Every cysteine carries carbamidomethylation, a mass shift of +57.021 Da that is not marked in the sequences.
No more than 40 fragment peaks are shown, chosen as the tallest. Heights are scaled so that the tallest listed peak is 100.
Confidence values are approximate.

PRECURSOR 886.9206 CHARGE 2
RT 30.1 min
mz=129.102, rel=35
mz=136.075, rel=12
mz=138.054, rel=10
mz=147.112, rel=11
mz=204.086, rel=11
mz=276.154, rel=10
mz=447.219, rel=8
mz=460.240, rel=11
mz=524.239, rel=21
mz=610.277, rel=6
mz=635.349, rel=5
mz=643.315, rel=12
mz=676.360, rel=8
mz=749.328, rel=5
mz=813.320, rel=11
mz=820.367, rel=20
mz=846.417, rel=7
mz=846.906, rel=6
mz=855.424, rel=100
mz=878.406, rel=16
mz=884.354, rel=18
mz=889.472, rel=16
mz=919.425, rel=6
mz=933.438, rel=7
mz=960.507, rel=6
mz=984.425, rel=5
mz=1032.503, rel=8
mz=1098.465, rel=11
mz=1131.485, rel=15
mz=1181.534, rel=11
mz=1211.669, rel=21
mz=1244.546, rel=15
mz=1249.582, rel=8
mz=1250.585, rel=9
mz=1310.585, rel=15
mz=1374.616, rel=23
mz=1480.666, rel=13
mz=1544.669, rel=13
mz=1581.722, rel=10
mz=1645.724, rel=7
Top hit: KTGIEFNVASSDTM[+15.9949]EK (confidence 0.90)
Modifications: oxidation on M14
Elemental formula: C74H121N19O29S
Calculated mass: 1771.8298 Da
Precursor error: -1.8 ppm
Bond coverage: 7 of 15
From protein: Methyltransferase (SMACR_09737, A0A8S8ZEK7)
Taxon: Sordaria macrospora
Residues the ladder does not order: K1-E5, N7-V8, S10-D12, T13-M14
Fragment annotation:
147.112  y(1)
276.154  y(2)
524.239  y(4)
813.320  y(7)
884.354  y(8)
1244.546  y(11)
676.360  b(6)
889.472  b(8)
960.507  b(9)
1249.582  b(12)
749.328  b(14)^2+
129.102  y(1)-18
460.240  y(4)-64
820.367  y(8)-64
919.425  y(9)-64
1480.666  b(14)-17
878.406  p-17^2+
447.219  internal GIEF
1250.585  b(12) iso1

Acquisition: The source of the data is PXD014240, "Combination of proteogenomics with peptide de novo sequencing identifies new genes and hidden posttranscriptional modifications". Sample source (organism): Sordaria macrospora. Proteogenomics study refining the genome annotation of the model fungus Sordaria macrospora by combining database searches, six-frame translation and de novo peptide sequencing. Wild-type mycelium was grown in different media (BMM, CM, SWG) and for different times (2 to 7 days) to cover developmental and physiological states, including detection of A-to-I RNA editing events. Sample conditions: strain: R19027 (wild type); genotype: wild type; genome: PRJNA391581; material: mycelium; time: 7 days; medium: BMM liquid medium; method: trypsin digestion, pH 8. Proteolysis: trypsin.